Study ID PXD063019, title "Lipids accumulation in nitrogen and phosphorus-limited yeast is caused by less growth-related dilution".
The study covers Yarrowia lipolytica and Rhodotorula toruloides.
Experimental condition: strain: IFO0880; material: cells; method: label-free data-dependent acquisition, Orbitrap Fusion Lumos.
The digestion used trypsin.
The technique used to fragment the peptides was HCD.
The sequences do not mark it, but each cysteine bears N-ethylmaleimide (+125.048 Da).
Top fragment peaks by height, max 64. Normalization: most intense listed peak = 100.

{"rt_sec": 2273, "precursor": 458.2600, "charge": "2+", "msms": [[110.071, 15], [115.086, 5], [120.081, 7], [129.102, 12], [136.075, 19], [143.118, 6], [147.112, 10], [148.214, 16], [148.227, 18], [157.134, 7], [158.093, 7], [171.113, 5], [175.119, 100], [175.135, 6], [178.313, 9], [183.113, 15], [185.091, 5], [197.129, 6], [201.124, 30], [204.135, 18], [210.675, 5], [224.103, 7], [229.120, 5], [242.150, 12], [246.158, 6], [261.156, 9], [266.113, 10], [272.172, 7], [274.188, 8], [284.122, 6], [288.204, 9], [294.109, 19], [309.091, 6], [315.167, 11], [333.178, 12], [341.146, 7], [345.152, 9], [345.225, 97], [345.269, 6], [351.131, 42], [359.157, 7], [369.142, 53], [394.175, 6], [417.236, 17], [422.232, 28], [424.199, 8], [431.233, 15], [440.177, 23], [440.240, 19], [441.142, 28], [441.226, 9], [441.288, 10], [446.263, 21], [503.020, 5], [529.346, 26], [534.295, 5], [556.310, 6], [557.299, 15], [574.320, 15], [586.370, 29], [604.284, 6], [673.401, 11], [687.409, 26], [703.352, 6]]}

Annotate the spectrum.
147.11: y1+
204.14: y2+
333.18: y3+
446.26: y4+
574.32: y5+
687.41: y6+
229.12: b2+
129.10: y1-H2O+
315.17: y3-H2O+
556.31: y5-H2O+
557.30: y5-NH3+
201.12: a2+

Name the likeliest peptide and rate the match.
1. EVLQIEGK, probability 99%

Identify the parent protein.
Proteophosphoglycan ppg4 (FGENESH: predicted gene_9.152, A0A0K3CKI1, Rhodotorula toruloides), residues 605 to 612.

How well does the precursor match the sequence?
Referenced to the computed m/z of 458.2609, the error is -2.0 ppm.

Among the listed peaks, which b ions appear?
b2.